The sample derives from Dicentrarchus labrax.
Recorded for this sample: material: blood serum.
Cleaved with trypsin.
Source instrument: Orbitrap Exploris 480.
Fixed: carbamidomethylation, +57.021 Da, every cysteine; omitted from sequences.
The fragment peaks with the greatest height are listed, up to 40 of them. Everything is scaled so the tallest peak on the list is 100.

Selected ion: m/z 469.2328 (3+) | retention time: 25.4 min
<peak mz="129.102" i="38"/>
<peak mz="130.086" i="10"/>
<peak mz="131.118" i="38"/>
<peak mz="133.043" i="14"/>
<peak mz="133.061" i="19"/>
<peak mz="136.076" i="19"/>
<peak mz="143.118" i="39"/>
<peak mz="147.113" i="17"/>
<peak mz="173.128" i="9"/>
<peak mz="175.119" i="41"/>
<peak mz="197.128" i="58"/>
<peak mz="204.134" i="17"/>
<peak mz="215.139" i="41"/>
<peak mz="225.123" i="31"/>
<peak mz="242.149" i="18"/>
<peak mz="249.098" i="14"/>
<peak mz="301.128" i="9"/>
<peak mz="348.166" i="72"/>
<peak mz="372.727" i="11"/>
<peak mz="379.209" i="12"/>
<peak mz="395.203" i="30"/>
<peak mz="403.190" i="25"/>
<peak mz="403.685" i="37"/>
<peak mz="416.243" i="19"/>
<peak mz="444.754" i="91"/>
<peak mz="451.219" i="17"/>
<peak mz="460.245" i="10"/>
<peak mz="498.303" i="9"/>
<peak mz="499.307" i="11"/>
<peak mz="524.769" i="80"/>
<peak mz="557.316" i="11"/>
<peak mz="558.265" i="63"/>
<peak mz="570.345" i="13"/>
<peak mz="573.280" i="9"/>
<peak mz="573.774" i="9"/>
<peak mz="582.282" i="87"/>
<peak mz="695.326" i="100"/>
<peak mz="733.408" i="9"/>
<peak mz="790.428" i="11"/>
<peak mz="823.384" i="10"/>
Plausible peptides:
- ELDCGSAVSVGRR, very high
Matched intensity: 38% | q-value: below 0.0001
Marked peaks: imm C(cam) at 133.043, y1 at 175.119, a2 at 215.139, b2-H2O at 225.123, y7^2+ at 372.727, y8^2+ at 416.243, y9^2+ at 444.754, y10^2+ at 524.769, y5-NH3 at 557.316, y11-H2O^2+ at 573.280, y11-NH3^2+ at 573.774, y11^2+ at 582.282